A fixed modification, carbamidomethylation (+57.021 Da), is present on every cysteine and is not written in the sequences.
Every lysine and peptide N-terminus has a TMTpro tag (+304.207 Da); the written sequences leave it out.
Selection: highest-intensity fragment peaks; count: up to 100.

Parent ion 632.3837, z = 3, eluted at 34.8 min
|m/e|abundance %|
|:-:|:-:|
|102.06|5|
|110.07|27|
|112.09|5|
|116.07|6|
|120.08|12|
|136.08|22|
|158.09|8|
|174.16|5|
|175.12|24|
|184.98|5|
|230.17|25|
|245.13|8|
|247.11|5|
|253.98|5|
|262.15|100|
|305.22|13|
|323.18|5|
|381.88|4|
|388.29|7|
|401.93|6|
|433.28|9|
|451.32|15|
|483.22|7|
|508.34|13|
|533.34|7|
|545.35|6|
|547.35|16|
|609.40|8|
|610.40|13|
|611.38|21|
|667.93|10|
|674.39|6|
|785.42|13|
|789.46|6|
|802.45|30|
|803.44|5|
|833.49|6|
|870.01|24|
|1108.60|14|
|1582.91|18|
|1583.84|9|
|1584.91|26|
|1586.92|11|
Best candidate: QIKDQILADSR [very strong, 99%]
Modified residues: only the fixed ones
Theoretical neutral mass: 1894.1133 Da
Precursor mass error: +8.4 ppm
Matched intensity: 45%
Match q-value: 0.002
Taxon: Mus musculus
Fragment assignments: y2 = 262.15, y7 = 802.45, y1 = 175.12, b5(2+) = 611.38, b4(2+) = 547.35, intact tag = 305.22, y7-17 = 785.42, b6(2+) = 667.93, b1 = 433.28, y1-17 = 158.09, y2-17 = 245.13, y6 = 674.39, imm(R-17) = 112.09

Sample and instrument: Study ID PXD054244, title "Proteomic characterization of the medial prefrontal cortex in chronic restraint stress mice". The analysed material came from Mus musculus. Medial prefrontal cortex lysed in SDS buffer with protease inhibitors, reduced with DTT, alkylated with iodoacetamide, acetone precipitated, digested, TMT labelled; LC-MS/MS on Orbitrap Fusion Lumos. Conditions of this sample: material: medial prefrontal cortex. The proteins had been digested by trypsin. Data acquired on Orbitrap Fusion Lumos.